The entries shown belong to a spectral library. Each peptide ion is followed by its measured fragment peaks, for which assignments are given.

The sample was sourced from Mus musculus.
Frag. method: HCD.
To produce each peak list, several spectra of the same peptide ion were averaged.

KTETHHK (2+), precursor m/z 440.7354
84.081: 100 = immonium K-NH3;
85.065: 1;
90.094: 11;
101.107: 6 = a1;
102.091: 2;
110.071: 28 = immonium H;
129.101: 45 = y1-H2O;
130.085: 7 = y1-NH3;
137.115: 4;
138.065: 1;
147.112: 10 = y1;
151.086: 2;
156.076: 5;
185.127: 2;
213.122: 2 = b2-NH3;
239.113: 1;
266.159: 11 = y2-H2O;
275.122: 4;
284.170: 12 = y2;
353.684: 2;
367.681: 2 = b6(2+);
376.171: 1 = internal THH;
376.685: 2 = y6(2+);
421.226: 3 = y3;
423.217: 2;
431.726: 3 = precursor-H2O(2+);
432.725: 4;
451.193: 2;
469.197: 3 = internal TETH;
505.214: 1 = internal ETHH;
522.277: 4 = y4;
569.299: 2 = a5;
578.259: 3;
579.284: 3 = b5-H2O;
597.297: 5 = b5;
606.260: 4;
624.274: 2;
633.307: 2 = y5-H2O;
651.315: 5 = y5;
716.342: 2 = b6-H2O;
717.338: 2;
734.352: 5 = b6;
746.369: 2;
752.363: 17 = y6;
762.349: 2
How sure: almost certain, 99%